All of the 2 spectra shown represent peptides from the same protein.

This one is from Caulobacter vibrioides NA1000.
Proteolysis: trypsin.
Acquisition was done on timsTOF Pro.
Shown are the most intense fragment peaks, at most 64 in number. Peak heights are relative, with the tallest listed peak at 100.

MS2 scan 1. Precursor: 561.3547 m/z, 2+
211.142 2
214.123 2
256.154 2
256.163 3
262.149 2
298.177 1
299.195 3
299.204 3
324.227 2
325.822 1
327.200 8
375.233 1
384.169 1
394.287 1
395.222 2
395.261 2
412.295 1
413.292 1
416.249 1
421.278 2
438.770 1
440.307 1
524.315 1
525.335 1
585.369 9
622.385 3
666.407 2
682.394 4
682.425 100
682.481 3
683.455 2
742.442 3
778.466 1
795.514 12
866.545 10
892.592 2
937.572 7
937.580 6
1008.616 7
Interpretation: IAAALPPLLSR
How sure: confident
Alternatives: none
Marked peaks:
internal LP: 211.14
b3: 256.16
y2: 262.15
a4: 299.20
internal PLL: 324.23
b4: 327.20
y3: 375.23
internal LPPL: 421.28
y5: 585.37
y6: 682.43
y7: 795.51
y8: 866.55
y9: 937.58
y10: 1008.62

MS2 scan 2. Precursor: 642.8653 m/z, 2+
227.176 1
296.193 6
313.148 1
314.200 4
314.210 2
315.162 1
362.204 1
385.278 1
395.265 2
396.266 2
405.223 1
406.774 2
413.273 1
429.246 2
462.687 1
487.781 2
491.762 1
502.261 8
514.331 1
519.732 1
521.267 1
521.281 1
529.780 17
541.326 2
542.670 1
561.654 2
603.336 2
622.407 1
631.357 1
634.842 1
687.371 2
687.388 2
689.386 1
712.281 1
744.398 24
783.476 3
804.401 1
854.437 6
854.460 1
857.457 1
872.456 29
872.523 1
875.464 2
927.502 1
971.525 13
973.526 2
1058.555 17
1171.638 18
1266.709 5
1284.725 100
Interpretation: IISVQGGKPTER
How sure: confident
Alternatives: none
Marked peaks:
b2: 227.18
b3-H2O: 296.19
b3: 314.21
a4: 385.28
b4-H2O: 395.27
b4: 413.27
y4: 502.26
y10-NH3²⁺: 521.27
y10²⁺: 529.78
b5: 541.33
y6: 687.37
y7: 744.40
b8: 783.48
y8-H2O: 854.44
y8: 872.46
y9: 971.53
y10: 1058.56
y11: 1171.64
precursor: 1284.73

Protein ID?
Cytidine deaminase (CCNA_03107, A0A0H3CBF2).

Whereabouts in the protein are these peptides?
IAAALPPLLSR (14-24), IISVQGGKPTER (112-123).

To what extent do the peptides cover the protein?
23 of 140 residues (16%).